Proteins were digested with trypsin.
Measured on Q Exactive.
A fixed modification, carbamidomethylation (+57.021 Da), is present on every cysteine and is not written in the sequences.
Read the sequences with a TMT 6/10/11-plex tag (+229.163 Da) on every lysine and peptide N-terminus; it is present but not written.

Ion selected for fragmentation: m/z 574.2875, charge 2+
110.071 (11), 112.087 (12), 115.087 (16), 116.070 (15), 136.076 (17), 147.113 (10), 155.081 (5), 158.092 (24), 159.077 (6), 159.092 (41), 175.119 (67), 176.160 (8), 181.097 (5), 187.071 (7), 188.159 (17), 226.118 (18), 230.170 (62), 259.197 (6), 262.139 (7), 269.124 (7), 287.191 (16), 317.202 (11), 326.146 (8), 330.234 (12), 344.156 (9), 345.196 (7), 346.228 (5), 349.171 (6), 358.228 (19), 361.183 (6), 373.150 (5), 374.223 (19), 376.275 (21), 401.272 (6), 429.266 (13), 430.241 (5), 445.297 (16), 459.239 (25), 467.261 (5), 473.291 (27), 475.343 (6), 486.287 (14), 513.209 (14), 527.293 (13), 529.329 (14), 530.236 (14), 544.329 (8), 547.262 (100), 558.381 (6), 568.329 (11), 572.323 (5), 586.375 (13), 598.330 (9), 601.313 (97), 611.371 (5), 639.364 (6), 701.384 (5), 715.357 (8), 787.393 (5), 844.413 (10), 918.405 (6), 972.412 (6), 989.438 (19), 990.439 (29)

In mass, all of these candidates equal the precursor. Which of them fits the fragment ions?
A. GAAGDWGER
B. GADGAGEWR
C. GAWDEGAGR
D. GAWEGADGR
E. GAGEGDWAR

Answer: A
Count of matched b and y ions: 10 for A, 6 for B, 3 for C, 3 for D and 5 for E.

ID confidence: high
Peaks accounted for:
| m/z | ion |
|---|---|
| 175.119 | y1 +R |
| 361.183 | y3 +GE |
| 547.262 | y4 +W |
| 287.191 | b1 +G |
| 358.228 | b2 +A |
| 429.266 | b3 +A |
| 486.287 | b4 +G |
| 601.313 | b5 +D |
| 787.393 | b6 +W |
| 844.413 | b7 +G |
| 158.092 | y1-NH3 |
| 344.156 | y3-NH3 |
| 530.236 | y4-NH3 |
| 259.197 | a1 |
| 330.234 | a2 |
| 401.272 | a3 |
| 159.077 | internal-GE-CO |
| 187.071 | internal-GE |
| 373.150 | internal-WGE |
| 112.087 | immonium R-NH3 |
| 159.092 | immonium W |
| 230.170 | tag ion |
Looks chimeric with: SPPGAEEPQAPPASR/3 at m/z 573.97, with y4 430.241, y5 527.293, b4 568.329, y6 598.330, b5 639.364